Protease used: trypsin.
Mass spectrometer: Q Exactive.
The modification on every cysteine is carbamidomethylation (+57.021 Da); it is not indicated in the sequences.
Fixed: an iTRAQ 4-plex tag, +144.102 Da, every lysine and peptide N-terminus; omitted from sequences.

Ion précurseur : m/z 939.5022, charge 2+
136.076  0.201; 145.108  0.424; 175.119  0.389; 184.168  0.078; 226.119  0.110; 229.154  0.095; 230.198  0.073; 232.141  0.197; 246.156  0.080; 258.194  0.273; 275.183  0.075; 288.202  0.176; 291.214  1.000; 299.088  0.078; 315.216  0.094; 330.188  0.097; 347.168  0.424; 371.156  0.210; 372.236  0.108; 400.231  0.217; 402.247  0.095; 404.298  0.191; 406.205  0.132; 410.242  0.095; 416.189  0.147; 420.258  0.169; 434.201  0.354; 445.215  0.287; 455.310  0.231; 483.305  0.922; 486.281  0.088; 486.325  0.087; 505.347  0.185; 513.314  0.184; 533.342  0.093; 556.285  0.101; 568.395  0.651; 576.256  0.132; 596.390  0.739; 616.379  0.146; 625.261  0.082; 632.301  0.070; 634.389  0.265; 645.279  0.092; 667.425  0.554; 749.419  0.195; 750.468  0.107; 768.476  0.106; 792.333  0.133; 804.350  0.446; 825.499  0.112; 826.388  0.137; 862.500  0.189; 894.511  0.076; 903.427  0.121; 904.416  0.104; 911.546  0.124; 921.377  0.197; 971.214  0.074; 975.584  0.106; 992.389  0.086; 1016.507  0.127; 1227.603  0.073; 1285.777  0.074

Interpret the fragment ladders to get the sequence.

The neutral mass calculated from the precursor m/z 939.5022 and charge 2+ is 1876.990 Da.

With water plus a proton (19.018) as the starting point, the y ladder from the C-terminus reads:
y1 291.214: +272.196 = K(+144.10)
y2 404.298: +113.084 = L/I
y3 505.347: +101.049 = T
y4 634.389: +129.042 = E
y5 749.419: +115.030 = D
y6 862.500: +113.081 = L/I
y7 975.584: +113.084 = L/I
Step from the last y ion to MH+: 902.41 = an unread stretch

b series, read from the N-terminus, beginning at a proton (1.007):
b1 232.141: +231.134 = S with the terminal +144.10
b2 347.168: +115.027 = D
b3 434.201: +87.033 = S
b5 632.301: +198.100 = a gap (could be P + T, in either order)
b7 804.350: +172.049 = a gap (could be D + G, in either order)
b9 1016.507: +212.157 = a gap (could be L/I + V, in either order)

b 804.350 plus y 975.584 differs from the neutral mass plus two protons by 99.07 = V

So far the sequence reads SDS<198.100><172.049>VLLDETLK, with masses in place of the unread parts. I and L are not distinguished.

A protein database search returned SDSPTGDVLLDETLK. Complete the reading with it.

198.100 Da is PT, whose residues add up to 198.100.
172.049 Da is GD, whose residues add up to 172.048.
Total: 1876.987 Da calculated, 1876.990 Da from the precursor.

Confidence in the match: firm
Peaks accounted for:
145.11	tag ion
232.14	b1+
291.21	y1+
347.17	b2+
371.16	internal PTGD
404.30	y2+
406.21	a3+
416.19	b3-H2O+
434.20	b3+
505.35	y3+
616.38	y4-H2O+
632.30	b5+
634.39	y4+
749.42	y5+
804.35	b7+
862.50	y6+
975.58	y7+
1016.51	b9+